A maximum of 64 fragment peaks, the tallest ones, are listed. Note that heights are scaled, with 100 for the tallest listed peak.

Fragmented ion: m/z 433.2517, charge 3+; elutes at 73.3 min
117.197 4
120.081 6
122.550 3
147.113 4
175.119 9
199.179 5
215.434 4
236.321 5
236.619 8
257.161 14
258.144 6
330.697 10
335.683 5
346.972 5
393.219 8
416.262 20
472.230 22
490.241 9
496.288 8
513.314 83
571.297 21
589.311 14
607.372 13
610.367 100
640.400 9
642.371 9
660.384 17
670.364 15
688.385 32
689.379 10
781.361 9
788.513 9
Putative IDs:
1. EGFRVVPPAAVR | near certain, 99%
Modified residues: none; Chemical formula: C59H96N18O15; Theoretical neutral mass: 1296.7303 Da; Error: +2.3 ppm; Explained intensity: 78%; Bond coverage: 6 of 11; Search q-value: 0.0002; Measured neutral mass: 1296.733 Da
Identified fragments: 610.37 = y6 | 513.31 = y5 | 688.39 = b6 | 472.23 = b4-H2O | 571.30 = b5-H2O | 416.26 = y4 | 660.38 = a6 | 670.36 = b6-H2O | 589.31 = b5 | 257.16 = y5++ | 175.12 = y1 | 490.24 = b4 | 393.22 = b7++ | 236.62 = b4-H2O++ | 496.29 = y5-NH3 | 120.08 = immonium F

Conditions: The sample under study is from Salmonella enterica subsp. enterica serovar Typhimurium str. 14028S. Experimental condition: strain: 14028s (NCTC 12023); genotype: wild type; material: whole cell lysate; treatment: growth temperature 20 °C; medium: LB medium. The enzyme used for digestion was trypsin. Source instrument: Q Exactive.